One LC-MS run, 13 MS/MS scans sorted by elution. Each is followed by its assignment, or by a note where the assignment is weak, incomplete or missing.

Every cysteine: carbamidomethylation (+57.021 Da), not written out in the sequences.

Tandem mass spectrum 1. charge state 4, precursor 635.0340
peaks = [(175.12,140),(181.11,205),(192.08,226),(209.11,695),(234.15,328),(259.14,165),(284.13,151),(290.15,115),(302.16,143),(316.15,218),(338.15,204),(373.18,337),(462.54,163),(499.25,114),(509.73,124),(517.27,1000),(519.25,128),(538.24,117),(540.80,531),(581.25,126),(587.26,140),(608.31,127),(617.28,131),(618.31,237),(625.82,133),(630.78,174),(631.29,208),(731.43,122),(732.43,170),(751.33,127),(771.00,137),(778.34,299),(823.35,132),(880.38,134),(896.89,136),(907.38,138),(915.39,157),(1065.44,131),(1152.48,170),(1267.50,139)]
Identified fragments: 181.11 is a2 | 209.11 is b2 | 234.15 is y2 | 259.14 is y5++ | 284.13 is int PGE | 316.15 is b6++ | 338.15 is b3 | 373.18 is b7++ | 462.54 is b13+++ | 499.25 is y5-H2O | 509.73 is b10-H2O++ | 517.27 is y5 | 587.26 is b17+++ | 618.31 is y6 | 630.78 is p-NH3++++ | 631.29 is b6 | 751.33 is y14++ | 778.34 is y7 | 823.35 is y16++ | 880.38 is b17++ | 896.89 is y17++ | 907.38 is y8 | 1065.44 is y10 | 1152.48 is y11 | 1267.50 is y12
Proposed sequence: AHEVGHNFGSPHDSGTECTPGESK (prob. 0.99)

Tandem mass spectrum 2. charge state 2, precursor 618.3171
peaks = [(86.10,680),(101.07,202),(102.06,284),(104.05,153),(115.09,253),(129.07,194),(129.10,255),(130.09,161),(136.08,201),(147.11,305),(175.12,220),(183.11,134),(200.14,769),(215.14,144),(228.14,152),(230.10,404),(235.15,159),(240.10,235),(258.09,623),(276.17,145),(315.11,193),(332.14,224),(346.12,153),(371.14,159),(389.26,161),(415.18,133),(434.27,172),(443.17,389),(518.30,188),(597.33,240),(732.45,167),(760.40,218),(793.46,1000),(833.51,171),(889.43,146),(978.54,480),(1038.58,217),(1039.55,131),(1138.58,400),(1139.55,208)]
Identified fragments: 86.10 is L/I immonium | 101.07 is Q immonium | 129.10 is y1-H2O | 130.09 is y1-NH3 | 136.08 is Y immonium | 147.11 is y1 | 230.10 is a2 | 258.09 is b2 | 315.11 is b3 | 346.12 is int CGQ | 415.18 is a4 | 434.27 is y4 | 443.17 is b4 | 597.33 is y5 | 793.46 is y7 | 978.54 is y9 | 1138.58 is y10
Proposed sequence: PCGQPVYSSLK (prob. 0.99)

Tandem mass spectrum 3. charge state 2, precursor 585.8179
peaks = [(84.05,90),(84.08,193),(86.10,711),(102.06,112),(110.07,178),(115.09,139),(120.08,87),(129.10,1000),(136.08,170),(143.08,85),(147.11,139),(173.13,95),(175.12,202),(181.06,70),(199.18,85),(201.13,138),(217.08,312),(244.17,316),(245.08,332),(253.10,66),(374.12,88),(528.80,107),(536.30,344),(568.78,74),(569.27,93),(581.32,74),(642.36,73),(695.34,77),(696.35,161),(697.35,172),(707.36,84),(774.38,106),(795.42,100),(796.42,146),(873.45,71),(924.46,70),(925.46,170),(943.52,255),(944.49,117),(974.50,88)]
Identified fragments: 84.05 is Q-NH3 immonium | 86.10 is L/I immonium | 175.12 is y1 | 774.38 is y7 | 873.45 is y8 | 974.50 is y9
Proposed sequence: VPTVDLDAQGR (prob. 0.75)

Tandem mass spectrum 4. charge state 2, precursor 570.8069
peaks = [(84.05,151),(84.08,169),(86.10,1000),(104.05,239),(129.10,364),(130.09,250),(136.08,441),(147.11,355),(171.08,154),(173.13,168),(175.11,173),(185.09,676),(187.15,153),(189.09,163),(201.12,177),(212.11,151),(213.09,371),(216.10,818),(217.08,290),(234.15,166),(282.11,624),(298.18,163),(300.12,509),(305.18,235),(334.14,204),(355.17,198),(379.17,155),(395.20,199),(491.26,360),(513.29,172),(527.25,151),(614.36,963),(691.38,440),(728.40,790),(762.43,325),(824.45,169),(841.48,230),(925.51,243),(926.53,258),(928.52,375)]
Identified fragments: 84.05 is E-H2O immonium | 84.08 is K-NH3 immonium | 86.10 is L/I immonium | 129.10 is y1-H2O | 130.09 is y1-NH3 | 147.11 is y1 | 173.13 is int SL-CO | 185.09 is a2 | 201.12 is int SL | 212.11 is int NP | 213.09 is b2 | 282.11 is b3-H2O | 298.18 is int PSL | 300.12 is b3 | 355.17 is int PEQ | 395.20 is b4-H2O | 513.29 is y9++ | 527.25 is b5 | 614.36 is y5 | 728.40 is y6 | 824.45 is y7-NH3 | 841.48 is y7 | 928.52 is y8
Proposed sequence: DPSLNPEQLK (prob. 0.99)

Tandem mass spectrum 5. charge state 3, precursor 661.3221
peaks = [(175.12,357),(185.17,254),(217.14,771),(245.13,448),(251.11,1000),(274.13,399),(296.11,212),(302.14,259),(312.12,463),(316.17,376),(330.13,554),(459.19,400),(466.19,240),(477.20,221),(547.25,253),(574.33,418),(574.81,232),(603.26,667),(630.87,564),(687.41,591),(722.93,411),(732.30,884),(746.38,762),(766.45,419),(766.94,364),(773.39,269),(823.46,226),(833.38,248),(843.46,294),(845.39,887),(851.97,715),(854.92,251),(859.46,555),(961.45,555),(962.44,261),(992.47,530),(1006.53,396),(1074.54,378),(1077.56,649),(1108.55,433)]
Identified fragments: 175.12 is y1 | 274.13 is b2 | 773.39 is y14++ | 833.38 is y6 | 854.92 is y15++ | 961.45 is y8 | 1074.54 is y9
Proposed sequence: ICYAETGLLGAHFVCDR (prob. 0.90)

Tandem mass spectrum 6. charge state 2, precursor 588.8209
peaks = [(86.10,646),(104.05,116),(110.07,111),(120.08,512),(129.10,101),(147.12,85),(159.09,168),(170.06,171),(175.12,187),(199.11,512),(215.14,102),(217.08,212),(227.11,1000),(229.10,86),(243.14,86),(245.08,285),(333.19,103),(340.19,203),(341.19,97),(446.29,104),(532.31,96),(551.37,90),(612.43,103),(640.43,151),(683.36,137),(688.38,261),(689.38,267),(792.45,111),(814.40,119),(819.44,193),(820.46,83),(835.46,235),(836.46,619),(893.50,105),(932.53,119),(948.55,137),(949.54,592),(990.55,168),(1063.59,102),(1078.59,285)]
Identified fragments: 86.10 is L/I immonium | 120.08 is F immonium | 159.09 is W immonium | 175.12 is y1 | 792.45 is y7 | 814.40 is b7-H2O | 893.50 is y8 | 990.55 is y9
Proposed sequence: WPTNFSVGIR (prob. 0.65)

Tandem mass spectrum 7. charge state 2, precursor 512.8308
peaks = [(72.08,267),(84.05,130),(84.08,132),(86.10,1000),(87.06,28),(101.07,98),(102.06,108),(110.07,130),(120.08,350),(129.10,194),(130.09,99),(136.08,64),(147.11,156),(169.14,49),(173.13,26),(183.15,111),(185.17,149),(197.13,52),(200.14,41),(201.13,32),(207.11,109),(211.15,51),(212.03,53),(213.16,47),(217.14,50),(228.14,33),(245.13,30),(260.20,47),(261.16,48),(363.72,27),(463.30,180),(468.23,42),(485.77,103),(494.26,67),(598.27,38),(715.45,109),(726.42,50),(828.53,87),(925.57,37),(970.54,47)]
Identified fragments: 72.08 is V immonium | 84.05 is Q-NH3 immonium | 84.08 is K-NH3 immonium | 86.10 is L/I immonium | 101.07 is Q immonium | 129.10 is y1-H2O | 130.09 is y1-NH3 | 147.11 is y1 | 169.14 is a2 | 183.15 is int PL-CO | 185.17 is int VL-CO | 197.13 is b2 | 211.15 is int PL | 213.16 is int VL | 260.20 is y2 | 463.30 is y8++ | 715.45 is y6 | 828.53 is y7 | 925.57 is y8
Proposed sequence: VPLDVLQIK (prob. 0.99)

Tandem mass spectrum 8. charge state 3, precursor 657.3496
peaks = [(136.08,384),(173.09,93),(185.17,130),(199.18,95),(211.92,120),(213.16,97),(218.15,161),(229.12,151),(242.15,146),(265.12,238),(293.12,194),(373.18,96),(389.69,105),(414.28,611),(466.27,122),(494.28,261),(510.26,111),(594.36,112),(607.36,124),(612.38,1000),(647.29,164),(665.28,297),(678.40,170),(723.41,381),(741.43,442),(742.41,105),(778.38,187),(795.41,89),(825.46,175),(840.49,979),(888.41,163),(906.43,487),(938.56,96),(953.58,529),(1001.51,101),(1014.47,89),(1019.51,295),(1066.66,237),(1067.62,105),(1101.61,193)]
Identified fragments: 136.08 is Y immonium | 173.09 is a2 | 494.28 is y4 | 607.36 is y5 | 678.40 is y6 | 825.46 is y7 | 938.56 is y8 | 1014.47 is b9-H2O | 1101.61 is y9
Proposed sequence: EAETITSHYLFALGVYR (prob. 0.90)

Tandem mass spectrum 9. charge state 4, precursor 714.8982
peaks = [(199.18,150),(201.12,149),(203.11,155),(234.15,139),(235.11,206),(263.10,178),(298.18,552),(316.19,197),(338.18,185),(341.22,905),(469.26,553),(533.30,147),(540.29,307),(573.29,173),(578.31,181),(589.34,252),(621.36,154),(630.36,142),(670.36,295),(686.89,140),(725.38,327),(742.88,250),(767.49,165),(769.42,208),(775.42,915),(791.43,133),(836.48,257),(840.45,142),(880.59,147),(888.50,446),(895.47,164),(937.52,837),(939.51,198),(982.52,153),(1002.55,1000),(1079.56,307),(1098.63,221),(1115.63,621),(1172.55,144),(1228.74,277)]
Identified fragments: 201.12 is b2 | 298.18 is int LPS | 338.18 is b3 | 469.26 is y9++ | 533.30 is y5 | 621.36 is b12-H2O++ | 630.36 is b12++ | 670.36 is y6 | 686.89 is b13++ | 742.88 is y14++ | 769.42 is y7 | 775.42 is b22+++ | 840.45 is y8 | 937.52 is y9
Proposed sequence: LSHSLLVTLASHLPSDFTPAVHASLDK (prob. 0.90)

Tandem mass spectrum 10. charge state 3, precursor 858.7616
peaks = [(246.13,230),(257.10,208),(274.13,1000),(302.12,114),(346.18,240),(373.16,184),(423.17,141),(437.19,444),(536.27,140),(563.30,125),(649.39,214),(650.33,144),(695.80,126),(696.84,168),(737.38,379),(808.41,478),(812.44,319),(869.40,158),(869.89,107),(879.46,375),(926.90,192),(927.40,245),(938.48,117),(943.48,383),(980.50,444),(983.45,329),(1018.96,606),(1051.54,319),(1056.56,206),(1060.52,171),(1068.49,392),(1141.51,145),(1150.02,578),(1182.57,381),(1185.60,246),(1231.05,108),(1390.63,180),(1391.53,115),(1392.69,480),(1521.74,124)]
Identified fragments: 696.84 is b12++ | 869.40 is y14++ | 938.48 is y7 | 1182.57 is b10 | 1392.69 is b12 | 1521.74 is y12
Proposed sequence: KGFEVIYM(ox)S(-h2o)EPIDEYCVQQLK (prob. 0.20); else KGFEVIYM(ox)SE(-h2o)PIDEYCVQQLK (prob. 0.15)
The peaks do not settle the modification site.

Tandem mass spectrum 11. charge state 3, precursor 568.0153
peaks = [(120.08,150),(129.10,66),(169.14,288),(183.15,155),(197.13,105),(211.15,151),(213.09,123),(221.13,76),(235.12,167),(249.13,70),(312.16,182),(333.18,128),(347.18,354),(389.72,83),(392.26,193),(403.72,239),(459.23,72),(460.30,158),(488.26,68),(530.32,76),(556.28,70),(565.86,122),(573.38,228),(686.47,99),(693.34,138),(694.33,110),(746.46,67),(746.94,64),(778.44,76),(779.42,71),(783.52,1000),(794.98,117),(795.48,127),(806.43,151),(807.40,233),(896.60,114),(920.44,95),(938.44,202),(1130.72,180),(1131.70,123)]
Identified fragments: none
Proposed sequence: unidentified

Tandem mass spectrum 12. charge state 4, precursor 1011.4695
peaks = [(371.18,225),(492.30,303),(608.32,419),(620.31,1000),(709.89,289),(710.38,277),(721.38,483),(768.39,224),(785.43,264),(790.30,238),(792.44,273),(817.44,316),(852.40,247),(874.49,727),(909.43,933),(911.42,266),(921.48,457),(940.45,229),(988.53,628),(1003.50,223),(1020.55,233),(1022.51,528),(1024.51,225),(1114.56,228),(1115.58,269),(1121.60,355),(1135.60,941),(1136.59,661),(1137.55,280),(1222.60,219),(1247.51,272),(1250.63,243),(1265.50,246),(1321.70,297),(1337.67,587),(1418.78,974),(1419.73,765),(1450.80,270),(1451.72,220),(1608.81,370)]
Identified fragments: 492.30 is y4 | 709.89 is y13++ | 874.49 is y8 | 988.53 is y9 | 1135.60 is y10 | 1247.51 is b11-H2O | 1265.50 is b11 | 1321.70 is y12 | 1418.78 is y13
Proposed sequence: MFSYDNYEGSAPNLFVWNDMNEPSVFNGPEVTMLK (prob. 0.60)

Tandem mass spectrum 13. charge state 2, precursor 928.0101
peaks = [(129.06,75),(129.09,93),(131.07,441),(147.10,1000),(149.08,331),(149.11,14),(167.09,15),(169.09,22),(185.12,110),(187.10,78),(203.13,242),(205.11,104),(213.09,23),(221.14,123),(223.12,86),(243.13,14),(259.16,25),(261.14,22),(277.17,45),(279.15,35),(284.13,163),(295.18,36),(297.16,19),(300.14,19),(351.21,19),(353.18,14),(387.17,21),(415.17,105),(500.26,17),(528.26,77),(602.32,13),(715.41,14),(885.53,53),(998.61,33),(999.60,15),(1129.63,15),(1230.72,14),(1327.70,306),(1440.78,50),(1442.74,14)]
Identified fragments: 213.09 is b2 | 284.13 is b3 | 415.17 is b4 | 500.26 is a5 | 528.26 is b5 | 885.53 is y9 | 998.61 is y10
Proposed sequence: DPAMLPTMIGLLAEAGVR (prob. 0.90)

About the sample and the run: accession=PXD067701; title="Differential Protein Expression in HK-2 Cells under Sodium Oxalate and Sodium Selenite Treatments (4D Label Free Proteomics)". Sample from Homo sapiens. Experimental condition: strain: HK-2; material: cells; treatment: sodium oxalate. Proteolytic enzyme: trypsin. Note that the data were acquired on Q Exactive with HCD fragmentation.